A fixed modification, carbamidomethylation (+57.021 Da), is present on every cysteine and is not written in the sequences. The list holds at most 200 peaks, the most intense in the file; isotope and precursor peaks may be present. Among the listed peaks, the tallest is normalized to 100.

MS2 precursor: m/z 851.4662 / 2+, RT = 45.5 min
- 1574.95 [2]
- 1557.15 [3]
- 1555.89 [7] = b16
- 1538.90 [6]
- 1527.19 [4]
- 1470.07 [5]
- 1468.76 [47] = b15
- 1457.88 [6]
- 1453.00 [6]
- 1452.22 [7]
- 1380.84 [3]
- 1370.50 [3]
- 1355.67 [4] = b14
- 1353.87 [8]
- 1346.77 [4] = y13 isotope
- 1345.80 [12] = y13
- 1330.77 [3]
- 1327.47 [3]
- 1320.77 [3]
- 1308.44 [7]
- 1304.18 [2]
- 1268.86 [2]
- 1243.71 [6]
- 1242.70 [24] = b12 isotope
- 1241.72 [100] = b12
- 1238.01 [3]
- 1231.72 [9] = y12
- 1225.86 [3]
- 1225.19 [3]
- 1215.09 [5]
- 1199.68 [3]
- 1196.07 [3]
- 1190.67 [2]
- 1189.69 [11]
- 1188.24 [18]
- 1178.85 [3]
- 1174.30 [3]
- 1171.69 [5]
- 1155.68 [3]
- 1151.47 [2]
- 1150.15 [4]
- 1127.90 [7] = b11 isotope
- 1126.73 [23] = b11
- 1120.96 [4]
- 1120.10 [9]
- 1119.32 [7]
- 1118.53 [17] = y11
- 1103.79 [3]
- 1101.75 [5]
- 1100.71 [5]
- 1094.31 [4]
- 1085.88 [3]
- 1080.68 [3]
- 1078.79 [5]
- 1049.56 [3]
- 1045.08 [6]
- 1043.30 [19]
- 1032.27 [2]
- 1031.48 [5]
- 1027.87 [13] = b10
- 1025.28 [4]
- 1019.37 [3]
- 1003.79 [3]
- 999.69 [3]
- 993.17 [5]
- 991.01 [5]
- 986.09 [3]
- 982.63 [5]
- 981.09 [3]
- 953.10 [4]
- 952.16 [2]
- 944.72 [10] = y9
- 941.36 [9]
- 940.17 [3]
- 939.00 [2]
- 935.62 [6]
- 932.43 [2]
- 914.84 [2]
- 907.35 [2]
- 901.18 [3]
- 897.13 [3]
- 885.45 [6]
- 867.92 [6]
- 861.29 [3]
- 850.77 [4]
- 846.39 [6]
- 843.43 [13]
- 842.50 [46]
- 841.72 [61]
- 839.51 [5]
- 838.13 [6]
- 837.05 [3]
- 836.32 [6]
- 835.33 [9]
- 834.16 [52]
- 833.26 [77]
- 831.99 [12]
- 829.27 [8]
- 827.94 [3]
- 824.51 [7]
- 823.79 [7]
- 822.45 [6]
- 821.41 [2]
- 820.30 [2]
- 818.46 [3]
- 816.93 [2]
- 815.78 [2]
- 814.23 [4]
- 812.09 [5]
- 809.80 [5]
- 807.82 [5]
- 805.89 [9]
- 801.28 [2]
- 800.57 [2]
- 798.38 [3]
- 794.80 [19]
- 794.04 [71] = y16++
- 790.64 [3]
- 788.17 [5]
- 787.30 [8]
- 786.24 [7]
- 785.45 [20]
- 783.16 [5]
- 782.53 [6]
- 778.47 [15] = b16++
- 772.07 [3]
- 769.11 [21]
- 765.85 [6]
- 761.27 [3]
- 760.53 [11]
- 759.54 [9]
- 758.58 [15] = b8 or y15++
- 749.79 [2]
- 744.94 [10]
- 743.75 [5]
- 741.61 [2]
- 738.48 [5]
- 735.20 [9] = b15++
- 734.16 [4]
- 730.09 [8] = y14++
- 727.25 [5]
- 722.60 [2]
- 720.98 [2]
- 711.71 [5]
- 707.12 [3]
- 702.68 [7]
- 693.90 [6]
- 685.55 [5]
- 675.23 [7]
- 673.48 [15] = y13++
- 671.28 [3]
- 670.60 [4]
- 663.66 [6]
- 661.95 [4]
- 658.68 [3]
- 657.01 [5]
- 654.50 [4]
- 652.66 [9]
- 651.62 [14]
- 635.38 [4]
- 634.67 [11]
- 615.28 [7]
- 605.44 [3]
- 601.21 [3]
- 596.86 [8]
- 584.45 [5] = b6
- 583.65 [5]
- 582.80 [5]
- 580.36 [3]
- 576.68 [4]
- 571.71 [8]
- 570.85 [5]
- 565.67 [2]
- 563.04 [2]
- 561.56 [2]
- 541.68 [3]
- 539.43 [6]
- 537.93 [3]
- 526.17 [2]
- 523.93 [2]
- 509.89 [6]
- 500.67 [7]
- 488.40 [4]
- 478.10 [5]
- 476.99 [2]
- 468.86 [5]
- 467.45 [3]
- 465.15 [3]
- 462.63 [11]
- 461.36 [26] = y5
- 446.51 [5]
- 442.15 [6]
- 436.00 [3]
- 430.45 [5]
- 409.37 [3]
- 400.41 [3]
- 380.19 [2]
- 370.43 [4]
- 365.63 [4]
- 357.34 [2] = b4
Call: DAGLNLSSLRVDGGLSK
Est. probability: 90%
Could also be: -
Mods: none
Monoisotopic mass: 1700.9057 Da
Error: +7.1 ppm
Share of listed intensity explained: 28%
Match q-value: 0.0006
From protein: Glycerol kinase, glycosomal (GK, Q9NJP9)
Location: 409-425
Order not shown by the fragments: A2-G3, L9-R10

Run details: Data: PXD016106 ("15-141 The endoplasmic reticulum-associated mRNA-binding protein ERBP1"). Species of origin: Trypanosoma brucei. Conditions of this sample: material: bloodstream-form cells, affinity-purified protein complexes; extract: tandem affinity purification eluate. Protease used: trypsin. The instrument was LTQ Orbitrap, and the fragmentation method was CID. Fragment m/z values are accurate only to about 0.5.